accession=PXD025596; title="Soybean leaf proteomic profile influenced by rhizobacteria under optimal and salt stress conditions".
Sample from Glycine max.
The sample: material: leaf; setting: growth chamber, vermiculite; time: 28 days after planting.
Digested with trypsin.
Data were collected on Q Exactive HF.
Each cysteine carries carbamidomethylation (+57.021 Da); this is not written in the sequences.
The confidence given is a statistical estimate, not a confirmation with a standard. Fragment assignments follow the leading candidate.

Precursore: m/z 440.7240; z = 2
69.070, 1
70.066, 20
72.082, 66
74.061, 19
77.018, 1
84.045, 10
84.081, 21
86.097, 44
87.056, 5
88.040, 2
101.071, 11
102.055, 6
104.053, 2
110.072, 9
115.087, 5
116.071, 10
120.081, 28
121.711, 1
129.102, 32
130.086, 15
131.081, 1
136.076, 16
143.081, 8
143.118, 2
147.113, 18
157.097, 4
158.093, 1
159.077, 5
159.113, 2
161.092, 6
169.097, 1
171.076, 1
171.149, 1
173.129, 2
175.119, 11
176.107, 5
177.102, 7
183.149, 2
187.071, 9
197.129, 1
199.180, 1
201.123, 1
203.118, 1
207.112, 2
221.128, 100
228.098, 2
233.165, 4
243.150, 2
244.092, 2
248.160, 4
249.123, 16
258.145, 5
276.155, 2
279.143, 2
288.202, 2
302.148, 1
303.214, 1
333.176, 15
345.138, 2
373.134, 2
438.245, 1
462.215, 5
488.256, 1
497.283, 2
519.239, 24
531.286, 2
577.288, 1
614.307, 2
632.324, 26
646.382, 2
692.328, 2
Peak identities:
74.061  a1
84.045  immonium E-H2O
84.081  immonium K-NH3
86.097  immonium L/I
102.055  immonium E
120.081  immonium F
129.102  y1-H2O
130.086  y1-NH3
147.113  y1
159.077  int(GE-CO)
187.071  int(GE)
221.128  a2
244.092  int(GEG)
249.123  b2
258.145  y2-H2O
276.155  y2
333.176  y3
373.134  int(GEGE)
462.215  y4
519.239  y5
614.307  y6-H2O
632.324  y6
Potential peptides:
- TFIGEGEK (very strong)
Calculated mass: 879.4338 Da; Precursor error: -0.4 ppm; Share of listed intensity explained: 62%; Neutral mass: 879.433 Da